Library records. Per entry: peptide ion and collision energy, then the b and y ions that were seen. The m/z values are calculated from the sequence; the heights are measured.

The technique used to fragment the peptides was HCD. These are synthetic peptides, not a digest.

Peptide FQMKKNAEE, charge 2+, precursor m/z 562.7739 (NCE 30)
148.06 0.17 (y1)
276.13 1.00 (b2)
277.10 0.07 (y2)
348.14 0.03 (y3)
389.21 0.01 (b6^2+)
407.17 0.05 (b3)
424.73 0.06 (b7^2+)
425.21 0.10 (y7^2+)
489.24 0.60 (y8^2+)
535.27 0.01 (b4)
590.28 0.21 (y5)
663.36 0.04 (b5)
718.37 0.26 (y6)
777.41 0.05 (b6)
848.44 0.10 (b7)
849.41 0.79 (y7)
977.49 0.08 (b8)

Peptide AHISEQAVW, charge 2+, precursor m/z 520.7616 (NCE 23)
205.10 0.80 (y1)
304.17 0.12 (y2)
322.19 0.02 (b3)
333.66 0.03 (b6^2+)
369.18 0.20 (b7^2+)
418.72 0.09 (b8^2+)
538.26 0.02 (b5)
666.32 0.08 (b6)
719.34 0.01 (y6)
737.36 0.58 (b7)
836.43 1.00 (b8)

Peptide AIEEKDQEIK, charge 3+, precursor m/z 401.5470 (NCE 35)
147.11 1.00 (y1)
185.13 0.30 (b2)
260.20 0.66 (y2)
380.71 0.15 (y6^2+)
389.24 0.08 (y3)
445.23 0.05 (y7^2+)
509.76 0.05 (y8^2+)
517.30 0.18 (y4)
566.30 0.03 (y9^2+)
632.33 0.42 (y5)
760.42 0.20 (y6)
889.46 0.08 (y7)
1018.51 0.04 (y8)

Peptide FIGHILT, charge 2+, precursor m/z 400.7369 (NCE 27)
120.07 0.89 (y1)
327.20 1.00 (y6^2+)
455.24 0.30 (b4)
540.31 0.52 (y5)
568.32 0.65 (b5)
653.40 0.27 (y6)
681.41 0.34 (b6)

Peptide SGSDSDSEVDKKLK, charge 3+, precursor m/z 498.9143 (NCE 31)
145.06 0.56 (b2)
147.11 0.24 (y1)
232.09 0.11 (b3)
258.70 0.03 (y4^2+)
260.20 0.16 (y2)
316.21 0.03 (y5^2+)
347.12 0.06 (b4)
365.74 0.08 (y6^2+)
388.29 0.11 (y3)
473.78 0.29 (y8^2+)
516.39 0.17 (y4)
531.30 0.19 (y9^2+)
549.18 0.02 (b6)
574.81 0.78 (y10^2+)
631.41 0.19 (y5)
632.33 0.78 (y11^2+)
675.84 1.00 (y12^2+)
704.35 0.90 (y13^2+)
730.48 0.16 (y6)
859.52 0.09 (y7)
946.56 0.15 (y8)
1061.58 0.03 (y9)
1148.62 0.03 (y10)

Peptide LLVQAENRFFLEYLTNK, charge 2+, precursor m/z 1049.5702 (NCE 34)
147.11 0.37 (y1)
227.18 0.95 (b2)
261.16 0.75 (y2)
326.24 0.14 (b3)
362.20 0.88 (y3)
475.29 0.32 (y4)
536.30 0.09 (b9^2+)
609.84 0.17 (b10^2+)
638.35 0.28 (y5)
666.38 0.09 (b11^2+)
730.90 0.15 (b12^2+)
767.39 0.09 (y6)
880.48 0.07 (y7)
924.53 0.20 (b8)
936.49 0.16 (y15^2+)
1071.59 0.28 (b9)
1218.66 0.32 (b10)
1331.75 0.30 (b11)
1444.76 0.15 (y11)
1460.79 1.00 (b12)
1623.85 0.25 (b13)
1736.94 0.24 (b14)
1772.90 0.09 (y14)
1837.98 0.13 (b15)
1871.96 0.09 (y15)
1952.03 0.10 (b16)

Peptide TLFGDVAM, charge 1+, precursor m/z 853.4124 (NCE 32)
150.06 0.06 (y1)
215.14 1.00 (b2)
221.10 0.22 (y2)
362.21 0.18 (b3)
534.26 0.54 (b5)
633.32 0.14 (b6)
639.28 0.10 (y6)

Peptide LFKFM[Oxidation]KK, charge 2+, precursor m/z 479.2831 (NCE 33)
147.11 0.67 (y1)
261.16 0.17 (b2)
275.21 0.21 (y2)
349.21 0.31 (y5^2+)
389.25 0.04 (b3)
422.24 0.22 (y3)
422.74 0.57 (y6^2+)
536.32 0.11 (b4)
569.31 0.89 (y4)
697.41 1.00 (y5)
811.45 0.08 (b6)
844.47 0.45 (y6)